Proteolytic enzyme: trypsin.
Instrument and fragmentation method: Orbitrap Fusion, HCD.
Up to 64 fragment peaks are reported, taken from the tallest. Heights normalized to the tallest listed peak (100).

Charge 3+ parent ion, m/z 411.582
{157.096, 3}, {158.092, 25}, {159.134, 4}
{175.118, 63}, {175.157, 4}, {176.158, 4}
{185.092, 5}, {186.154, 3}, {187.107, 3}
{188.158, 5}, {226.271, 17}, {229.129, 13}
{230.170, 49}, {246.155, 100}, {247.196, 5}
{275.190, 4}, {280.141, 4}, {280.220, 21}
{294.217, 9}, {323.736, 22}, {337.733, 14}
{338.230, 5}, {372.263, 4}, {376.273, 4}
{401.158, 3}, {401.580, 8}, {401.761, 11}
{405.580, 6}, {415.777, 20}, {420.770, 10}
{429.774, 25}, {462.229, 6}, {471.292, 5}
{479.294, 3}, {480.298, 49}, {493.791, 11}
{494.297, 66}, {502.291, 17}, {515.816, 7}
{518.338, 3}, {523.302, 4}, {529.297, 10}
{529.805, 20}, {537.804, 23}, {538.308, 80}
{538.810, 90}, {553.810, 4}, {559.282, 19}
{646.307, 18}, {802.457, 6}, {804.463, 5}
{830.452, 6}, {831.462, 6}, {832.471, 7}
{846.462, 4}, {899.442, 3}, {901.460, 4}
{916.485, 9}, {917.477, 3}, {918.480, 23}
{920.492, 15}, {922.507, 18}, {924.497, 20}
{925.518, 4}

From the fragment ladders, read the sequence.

The neutral mass is 1231.724 Da for the 3+ precursor at m/z 411.582.

The y-ion series, read from the C-terminus, with a start of 19.018 (water plus a proton):
y1 175.118: +156.100 = R
y2 246.155: +71.037 = A
y4 462.229: +216.074 = a mass that would fit D + T, or E + S
y5 559.282: +97.053 = P
y6 646.307: +87.025 = S
Subtract the last y ion from the whole peptide (MH+): 586.42 = K(+229.16) with the terminal +229.16

So far the sequence reads [+229.1629]-K[+229.1629]SP[gap 216.074]AR, with masses in place of the unread parts.

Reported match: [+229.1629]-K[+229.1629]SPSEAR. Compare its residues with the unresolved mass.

216.074: SE, 216.075 by calculation
Total: 1231.729 Da calculated, 1231.724 Da from the precursor.

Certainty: secure, 99%
Annotation: y1-NH3 (158.09), y1 (175.12), y2-NH3 (229.13), tag ion (230.17), y2 (246.16), y5++ (280.14), b1++ (294.22), b2++ (337.73), precursor-H2O+++ (405.58), b4-H2O++ (420.77), b4++ (429.77), y4 (462.23), b5++ (494.30), y5 (559.28), y6 (646.31)